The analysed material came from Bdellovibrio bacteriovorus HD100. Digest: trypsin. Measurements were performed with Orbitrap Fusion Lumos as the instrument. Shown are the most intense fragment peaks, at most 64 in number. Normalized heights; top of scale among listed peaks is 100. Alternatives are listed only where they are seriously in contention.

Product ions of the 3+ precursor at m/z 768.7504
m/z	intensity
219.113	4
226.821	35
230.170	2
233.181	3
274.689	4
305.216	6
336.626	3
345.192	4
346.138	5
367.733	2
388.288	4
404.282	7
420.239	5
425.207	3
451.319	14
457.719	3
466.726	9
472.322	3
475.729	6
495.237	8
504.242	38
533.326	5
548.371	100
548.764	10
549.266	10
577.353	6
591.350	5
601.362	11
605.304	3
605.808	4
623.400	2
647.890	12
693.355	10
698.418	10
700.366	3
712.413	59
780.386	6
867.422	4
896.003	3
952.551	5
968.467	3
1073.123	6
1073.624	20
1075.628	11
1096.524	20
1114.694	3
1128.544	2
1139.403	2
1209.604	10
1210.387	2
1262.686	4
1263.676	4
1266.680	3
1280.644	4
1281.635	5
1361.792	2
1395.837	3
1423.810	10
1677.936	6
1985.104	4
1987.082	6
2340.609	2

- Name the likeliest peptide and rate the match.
  [TMTpro]-DIC[Carbamidomethyl]SSTGALAFDTIPK[TMTpro] (99%)

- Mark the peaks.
  451.319 → y1
548.371 → y2
274.689 → y2 2+
420.239 → b1
533.326 → b2
693.355 → b3
780.386 → b4
867.422 → b5
968.467 → b6
1096.524 → b8
1209.604 → b9
1280.644 → b10
305.216 → intact tag

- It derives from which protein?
  Dihydrolipoyl dehydrogenase (pdhD, Q6MPR7), residues 159 to 174.

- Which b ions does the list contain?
  b1, b2, b3, b4, b5, b6, b8, b9 and b10.

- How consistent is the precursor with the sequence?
  The computed m/z is 768.7516; the error is therefore -1.5 ppm.